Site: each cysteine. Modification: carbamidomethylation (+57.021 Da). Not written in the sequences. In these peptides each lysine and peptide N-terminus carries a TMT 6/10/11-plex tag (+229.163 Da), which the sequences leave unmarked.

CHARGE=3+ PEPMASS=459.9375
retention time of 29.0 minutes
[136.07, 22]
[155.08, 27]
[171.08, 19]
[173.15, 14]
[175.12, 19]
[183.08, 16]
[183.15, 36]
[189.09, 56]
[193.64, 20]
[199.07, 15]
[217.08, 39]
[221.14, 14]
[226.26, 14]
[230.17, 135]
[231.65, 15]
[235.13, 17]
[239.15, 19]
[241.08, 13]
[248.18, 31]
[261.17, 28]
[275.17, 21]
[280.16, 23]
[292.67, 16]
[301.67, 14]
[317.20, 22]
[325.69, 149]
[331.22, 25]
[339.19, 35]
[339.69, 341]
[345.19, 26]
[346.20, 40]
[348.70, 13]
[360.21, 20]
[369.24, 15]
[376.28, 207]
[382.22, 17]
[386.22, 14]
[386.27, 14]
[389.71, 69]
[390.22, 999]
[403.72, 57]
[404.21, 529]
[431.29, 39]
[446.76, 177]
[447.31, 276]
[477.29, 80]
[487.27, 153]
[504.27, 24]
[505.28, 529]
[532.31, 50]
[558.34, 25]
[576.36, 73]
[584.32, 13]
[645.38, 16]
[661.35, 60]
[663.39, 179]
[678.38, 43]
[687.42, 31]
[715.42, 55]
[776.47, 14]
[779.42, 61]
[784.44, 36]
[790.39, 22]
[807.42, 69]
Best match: SSTPLSEAK
Conf.: 0.99
Alternative assignments: n/a
Calculated monoisotopic mass: 1376.7917 Da
Bonds covered: 7 of 8
Protein's organism: Homo sapiens
Measured neutral mass: 1376.791 Da
Residues the ladder does not order: S2-T3
Matched peaks: 376.28 = y1 | 447.31 = y2 | 576.36 = y3 | 663.39 = y4 | 776.47 = y5 | 317.20 = b1 | 505.28 = b3 | 715.42 = b5 | 558.34 = y3-H2O | 645.38 = y4-H2O | 386.22 = b2-H2O | 487.27 = b3-H2O | 584.32 = b4-H2O | 784.44 = b6-H2O | 477.29 = a3 | 687.42 = a5 | 230.17 = tag ion

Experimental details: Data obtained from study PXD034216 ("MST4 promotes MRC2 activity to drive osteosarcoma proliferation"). The sample analysed here came from Homo sapiens. Conditions of this sample: strain: SaOS-2; material: osteosarcoma cells; tmt mix: MST4 overexpression and empty vector control, three replicates each. The protease here was trypsin. The fragmentation method was HCD, and the measurements were made on Orbitrap Fusion.